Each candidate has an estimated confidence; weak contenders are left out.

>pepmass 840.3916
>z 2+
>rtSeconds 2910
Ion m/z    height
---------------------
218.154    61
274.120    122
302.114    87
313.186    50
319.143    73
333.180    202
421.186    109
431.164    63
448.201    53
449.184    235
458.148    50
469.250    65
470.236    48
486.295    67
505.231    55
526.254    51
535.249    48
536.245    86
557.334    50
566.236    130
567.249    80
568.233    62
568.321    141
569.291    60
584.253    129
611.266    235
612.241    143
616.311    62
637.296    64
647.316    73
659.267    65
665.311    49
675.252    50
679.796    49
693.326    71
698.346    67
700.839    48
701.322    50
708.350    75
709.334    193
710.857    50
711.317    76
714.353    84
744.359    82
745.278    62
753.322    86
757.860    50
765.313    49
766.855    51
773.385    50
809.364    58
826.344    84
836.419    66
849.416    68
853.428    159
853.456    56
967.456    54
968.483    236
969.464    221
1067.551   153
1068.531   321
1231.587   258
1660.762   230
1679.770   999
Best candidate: FN[Deamidated]WYVDGVEVHN[Deamidated]AK (near certain, 98%)
Molecular formula: C78H106N18O24; Explained intensity: 51%; Bond coverage: 10 of 13; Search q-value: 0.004
Peak labels:
218.15,y2
333.18,y3
470.24,y4
698.35,y6
969.46,y9
1068.53,y10
1231.59,y11
616.31,y11++
709.33,y12++
766.86,y13++
449.18,b3
612.24,b4
711.32,b5
826.34,b6
836.42,y8-H2O
526.25,y10-NH3++
700.84,y12-NH3++
757.86,y13-H2O++
431.16,b3-H2O
665.31,b11-H2O++
421.19,a3
584.25,a4
1679.77,precursor

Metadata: The protease here was trypsin. The data come from Q Exactive.